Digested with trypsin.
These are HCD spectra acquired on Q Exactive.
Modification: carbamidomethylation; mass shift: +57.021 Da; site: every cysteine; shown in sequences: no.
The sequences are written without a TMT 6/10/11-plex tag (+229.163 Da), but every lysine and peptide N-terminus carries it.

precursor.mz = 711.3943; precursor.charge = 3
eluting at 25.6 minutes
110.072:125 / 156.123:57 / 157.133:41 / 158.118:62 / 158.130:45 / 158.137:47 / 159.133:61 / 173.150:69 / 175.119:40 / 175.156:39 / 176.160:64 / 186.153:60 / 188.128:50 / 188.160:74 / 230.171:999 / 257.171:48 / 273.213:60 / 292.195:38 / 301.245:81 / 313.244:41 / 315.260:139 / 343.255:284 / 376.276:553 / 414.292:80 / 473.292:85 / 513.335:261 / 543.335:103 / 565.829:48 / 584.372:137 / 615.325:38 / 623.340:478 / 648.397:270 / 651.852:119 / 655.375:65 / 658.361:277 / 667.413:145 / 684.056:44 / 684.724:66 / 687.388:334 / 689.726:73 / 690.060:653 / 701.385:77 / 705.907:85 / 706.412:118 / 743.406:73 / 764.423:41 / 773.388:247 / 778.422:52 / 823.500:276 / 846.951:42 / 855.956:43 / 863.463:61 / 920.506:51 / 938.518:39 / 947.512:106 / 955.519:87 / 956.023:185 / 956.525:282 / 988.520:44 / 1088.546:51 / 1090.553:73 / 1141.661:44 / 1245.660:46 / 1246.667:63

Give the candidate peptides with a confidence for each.
LAEDDKDGVM(+15.99)AHK [99%]

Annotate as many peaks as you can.
376.28: y1
513.34: y2
257.17: y2++
584.37: y3
343.26: b1
414.29: b2
543.34: b3
658.36: b4
773.39: b5
565.83: b6++
623.34: b7++
651.85: b8++
701.39: b9++
667.41: y4-CH4SO
823.50: y6-CH4SO
315.26: a1
690.06: parent-CH4SO+++
110.07: imm(H)
230.17: intact tag

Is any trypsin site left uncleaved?
Missed after K6; count 1.

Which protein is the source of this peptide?
Ubiquitin carboxyl-terminal hydrolase 9X (Usp9x, P70398), residues 494 to 506; the same sequence is also encoded elsewhere (other genes: 1).

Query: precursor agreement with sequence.
From the calculated m/z, 711.3923, an error of +2.8 ppm follows.

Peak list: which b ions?
b1, b2, b3, b4, b5, b6, b7, b8 and b9.